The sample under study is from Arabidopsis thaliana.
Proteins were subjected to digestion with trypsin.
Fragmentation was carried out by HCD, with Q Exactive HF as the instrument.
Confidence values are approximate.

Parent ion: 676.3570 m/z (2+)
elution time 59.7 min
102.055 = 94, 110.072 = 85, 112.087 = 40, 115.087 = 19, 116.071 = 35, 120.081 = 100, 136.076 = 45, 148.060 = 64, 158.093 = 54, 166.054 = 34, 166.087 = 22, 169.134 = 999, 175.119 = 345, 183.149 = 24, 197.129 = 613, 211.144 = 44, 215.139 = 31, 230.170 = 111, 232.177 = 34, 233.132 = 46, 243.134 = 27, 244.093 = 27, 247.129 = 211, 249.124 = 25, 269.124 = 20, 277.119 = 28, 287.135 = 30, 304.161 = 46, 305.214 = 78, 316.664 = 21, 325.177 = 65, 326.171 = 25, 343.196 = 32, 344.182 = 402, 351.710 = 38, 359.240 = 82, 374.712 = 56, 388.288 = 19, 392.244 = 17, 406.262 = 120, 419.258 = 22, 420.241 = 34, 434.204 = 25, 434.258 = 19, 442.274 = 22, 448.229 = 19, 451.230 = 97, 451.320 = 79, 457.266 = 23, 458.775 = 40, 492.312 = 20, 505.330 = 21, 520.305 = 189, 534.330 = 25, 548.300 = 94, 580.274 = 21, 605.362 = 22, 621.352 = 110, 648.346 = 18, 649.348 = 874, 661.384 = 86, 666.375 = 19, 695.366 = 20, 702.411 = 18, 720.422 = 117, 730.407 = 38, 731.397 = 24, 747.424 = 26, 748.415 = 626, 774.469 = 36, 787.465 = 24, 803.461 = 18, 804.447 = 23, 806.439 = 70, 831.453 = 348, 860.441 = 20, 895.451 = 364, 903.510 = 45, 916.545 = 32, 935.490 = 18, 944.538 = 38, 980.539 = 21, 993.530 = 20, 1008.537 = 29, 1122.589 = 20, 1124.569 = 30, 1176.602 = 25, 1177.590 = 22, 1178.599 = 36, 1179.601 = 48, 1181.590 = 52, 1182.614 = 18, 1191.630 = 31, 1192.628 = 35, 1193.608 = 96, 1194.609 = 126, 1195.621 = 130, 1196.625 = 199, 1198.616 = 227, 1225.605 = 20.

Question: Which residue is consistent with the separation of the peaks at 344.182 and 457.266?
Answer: Delta = 113.084; match: leucine or isoleucine (L/I) (residue mass 113.084).

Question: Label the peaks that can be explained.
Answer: 148.060 -> y1 +E; 247.129 -> y2 +V; 344.182 -> y3 +P; 457.266 -> y4 +I; 406.262 -> b1 +(tmtpro)-T; 520.305 -> b2 +N; 649.348 -> b3 +E; 748.415 -> b4 +V; 895.451 -> b5 +M(ox); 1008.537 -> b6 +I; 326.171 -> y3-H2O; 730.407 -> b4-H2O; 831.453 -> b5-CH4SO; 944.538 -> b6-CH4SO; 492.312 -> a2; 621.352 -> a3; 720.422 -> a4; 980.539 -> a6; 102.055 -> Imm-E; 305.214 -> cleaved tag

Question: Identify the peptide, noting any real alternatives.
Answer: (tmtpro)-TNEVM(ox)IPVE (confidence 99%)

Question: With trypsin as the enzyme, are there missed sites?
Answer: Missed sites: 0.

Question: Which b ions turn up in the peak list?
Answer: b1, b2, b3, b4, b5 and b6.

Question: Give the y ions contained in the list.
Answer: y1, y2, y3 and y4.

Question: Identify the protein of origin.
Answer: SOUL heme-binding family protein (SOUL-1, F4IRX7), residues 238 to 246; it is shared, with other genes numbering 4.